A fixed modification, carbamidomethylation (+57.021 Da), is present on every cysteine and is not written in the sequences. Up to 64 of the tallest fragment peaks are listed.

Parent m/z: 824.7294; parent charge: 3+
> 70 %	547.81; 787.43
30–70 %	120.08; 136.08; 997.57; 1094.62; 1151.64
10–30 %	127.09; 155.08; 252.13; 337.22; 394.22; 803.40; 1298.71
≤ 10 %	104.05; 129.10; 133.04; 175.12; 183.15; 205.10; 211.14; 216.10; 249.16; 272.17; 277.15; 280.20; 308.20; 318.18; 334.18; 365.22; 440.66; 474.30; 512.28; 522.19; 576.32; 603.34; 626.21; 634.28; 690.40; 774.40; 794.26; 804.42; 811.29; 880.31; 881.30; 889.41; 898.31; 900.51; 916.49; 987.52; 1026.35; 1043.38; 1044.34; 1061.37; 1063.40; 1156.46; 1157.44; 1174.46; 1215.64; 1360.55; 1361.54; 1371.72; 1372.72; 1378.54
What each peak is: imm. M 104.05, imm. F 120.08, internal-GP-CO 127.09, imm. C(cam) 133.04, imm. Y 136.08, internal-GP 155.08, y1+ 175.12, internal-PI-CO 183.15, internal-FG 205.10, internal-PI 211.14, internal-QS 216.10, internal-YL-CO 249.16, internal-GPP 252.13, internal-YL 277.15, internal-PPI 308.20, internal-LFG 318.18, internal-GPPI 365.22, y7++ 394.22, y4+ 474.30, y10++ 547.81, y11++ 576.32, y5+ 603.34, b5+ 626.21, y7+ 787.43, b7-NH3+ 794.26, b7+ 811.29, b8-H2O+ 880.31, b8+ 898.31, y8+ 900.51, y9+ 997.57, b9-NH3+ 1044.34, b9+ 1061.37, y10+ 1094.62, y11+ 1151.64, b10-H2O+ 1156.46, b10-NH3+ 1157.44, b10+ 1174.46, y12+ 1298.71, b12-H2O+ 1360.55, b12-NH3+ 1361.54, b12+ 1378.54
Candidates: {"MGCNYGQSYLFGPPIPSESVLR": "99%"}
PTMs: only the fixed ones
Molecular formula: C110H166N28O33S2
Error: +2.0 ppm
Bonds covered: 13 of 21
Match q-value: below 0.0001

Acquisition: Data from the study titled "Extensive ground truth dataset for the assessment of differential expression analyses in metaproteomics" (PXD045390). Cleaved with trypsin. The fragmentation method was HCD, and the measurements were made on Orbitrap Exploris 480.